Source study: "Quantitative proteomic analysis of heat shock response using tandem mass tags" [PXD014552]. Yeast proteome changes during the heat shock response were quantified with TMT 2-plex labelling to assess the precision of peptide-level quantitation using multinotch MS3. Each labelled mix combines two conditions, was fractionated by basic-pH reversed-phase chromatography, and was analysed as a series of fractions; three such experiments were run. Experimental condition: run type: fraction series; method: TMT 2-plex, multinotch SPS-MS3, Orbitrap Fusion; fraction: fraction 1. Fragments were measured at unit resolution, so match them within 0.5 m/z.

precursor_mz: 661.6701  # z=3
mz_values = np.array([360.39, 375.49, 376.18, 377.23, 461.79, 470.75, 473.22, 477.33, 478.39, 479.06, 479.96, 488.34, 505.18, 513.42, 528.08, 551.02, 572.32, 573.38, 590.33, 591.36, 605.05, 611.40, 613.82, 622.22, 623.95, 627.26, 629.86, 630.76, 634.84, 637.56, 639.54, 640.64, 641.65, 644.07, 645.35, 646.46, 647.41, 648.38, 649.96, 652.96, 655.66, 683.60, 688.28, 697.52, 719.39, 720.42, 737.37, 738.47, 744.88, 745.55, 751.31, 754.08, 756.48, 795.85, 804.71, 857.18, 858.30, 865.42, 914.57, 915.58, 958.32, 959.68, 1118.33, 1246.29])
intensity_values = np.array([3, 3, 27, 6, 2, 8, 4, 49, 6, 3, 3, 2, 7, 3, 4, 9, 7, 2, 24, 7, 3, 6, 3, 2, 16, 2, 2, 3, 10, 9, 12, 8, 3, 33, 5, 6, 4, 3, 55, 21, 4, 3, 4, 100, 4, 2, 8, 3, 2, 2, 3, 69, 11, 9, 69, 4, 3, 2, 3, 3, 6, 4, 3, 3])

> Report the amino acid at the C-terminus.
Lysine, i.e. K.

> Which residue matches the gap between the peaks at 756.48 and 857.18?
The gap amounts to 100.70; the matching residue is threonine (T) at residue mass 101.05.

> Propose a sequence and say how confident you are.
[TMT6plex]-M[Oxidation]SYETTC[Carbamidomethyl]QFLTK[TMT6plex]
Match confidence: 0.99

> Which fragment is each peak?
376.18 = y1, 477.33 = y2, 478.39 = y2 isotope, 513.42 = y6++, 551.02 = b7-H2O++, 572.32 = y3-H2O, 590.33 = y3, 591.36 = y3 isotope, 623.95 = b8++, 627.26 = b3, 697.52 = b9++, 719.39 = y4-H2O, 737.37 = y4, 738.47 = y4 isotope, 754.08 = b10++, 756.48 = b4, 804.71 = b11++, 857.18 = b5, 858.30 = b5 isotope, 865.42 = y5, 958.32 = b6, 1118.33 = b7

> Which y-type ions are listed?
y1, y2, y3, y4, y5 and y6.